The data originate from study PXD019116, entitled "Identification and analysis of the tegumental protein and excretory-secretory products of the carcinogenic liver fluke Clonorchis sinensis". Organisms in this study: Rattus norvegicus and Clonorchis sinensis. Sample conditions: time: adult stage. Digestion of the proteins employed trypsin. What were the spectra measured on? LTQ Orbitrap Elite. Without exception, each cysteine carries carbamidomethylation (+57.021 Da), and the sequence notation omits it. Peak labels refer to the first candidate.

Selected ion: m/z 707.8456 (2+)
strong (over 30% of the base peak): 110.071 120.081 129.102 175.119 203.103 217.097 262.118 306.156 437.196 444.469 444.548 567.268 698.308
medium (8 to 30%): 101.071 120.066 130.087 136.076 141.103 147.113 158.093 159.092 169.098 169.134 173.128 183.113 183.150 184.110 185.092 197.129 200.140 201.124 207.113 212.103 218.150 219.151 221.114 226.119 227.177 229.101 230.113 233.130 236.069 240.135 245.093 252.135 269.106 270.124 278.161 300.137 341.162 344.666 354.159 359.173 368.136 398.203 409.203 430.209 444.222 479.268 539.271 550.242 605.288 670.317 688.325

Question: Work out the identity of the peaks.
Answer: 120.066 y(1) +T; 221.114 y(2) +T; 262.118 b(2) +FN; 359.173 b(3) +P; 430.209 b(4) +A; 567.268 b(5) +H; 698.308 b(6) +M; 203.103 y(2)-H2O; 245.093 b(2)-NH3; 341.162 b(3)-H2O; 550.242 b(5)-NH3; 539.271 a(5); 670.317 a(6); 300.137 internal MPA; 306.156 internal PAH; 398.203 internal PATQ; 437.196 internal PAHM; 605.288 internal PAHMPA; 101.071 imm. Q; 110.071 imm. H; 120.081 imm. F

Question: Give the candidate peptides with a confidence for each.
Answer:
1. FNPAHMPATQVTT [0.99]

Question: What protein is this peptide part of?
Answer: Mitochondrial-processing peptidase subunit beta (CLF_101625, G7Y663, Clonorchis sinensis), residues 32 to 44.